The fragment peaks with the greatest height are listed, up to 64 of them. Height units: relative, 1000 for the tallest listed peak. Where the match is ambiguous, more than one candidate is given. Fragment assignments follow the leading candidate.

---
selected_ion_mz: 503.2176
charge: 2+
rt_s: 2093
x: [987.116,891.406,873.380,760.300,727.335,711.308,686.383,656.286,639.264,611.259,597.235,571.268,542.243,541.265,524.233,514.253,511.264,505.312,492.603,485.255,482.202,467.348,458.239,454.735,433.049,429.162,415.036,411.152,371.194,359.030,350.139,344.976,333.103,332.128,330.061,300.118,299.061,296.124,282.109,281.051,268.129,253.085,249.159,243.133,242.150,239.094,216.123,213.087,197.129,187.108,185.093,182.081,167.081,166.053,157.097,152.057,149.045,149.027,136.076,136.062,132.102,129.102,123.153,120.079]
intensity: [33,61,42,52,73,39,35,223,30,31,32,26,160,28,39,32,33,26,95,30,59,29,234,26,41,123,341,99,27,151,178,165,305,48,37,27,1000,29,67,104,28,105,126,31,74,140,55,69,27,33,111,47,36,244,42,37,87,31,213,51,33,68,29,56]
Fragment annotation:
166.053 y1
656.286 b6
350.139 y3
542.243 b5
429.162 b4
185.093 a2
253.085 y2
411.152 b4-H2O
213.087 b2
282.109 b3-H2O
332.128 y3-H2O
524.233 b5-H2O
514.253 a5
639.264 b6-NH3
541.265 PSEIN internal
300.118 b3
Proposed peptides: {"DPSEINPSM[Oxidation]": "99%"}
Elemental formula: C40H64N10O18S
Calculated monoisotopic mass: 1004.4121 Da
Intensity explained: 26%
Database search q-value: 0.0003
Organism: Homo sapiens

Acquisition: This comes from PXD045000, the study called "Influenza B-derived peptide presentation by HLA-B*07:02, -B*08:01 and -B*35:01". Sampled organism(s): Homo sapiens. Recorded for this sample: strain: C1R.B*35:01; material: B-lymphoblastoid cells; genotype: transfected with HLA-B*35:01; treatment: uninfected; extract: HLA class I peptides immunopurified with W6/32 antibody; fraction: pool 1. Peptides analyzed as is, no protease digest. Data were collected on Q Exactive.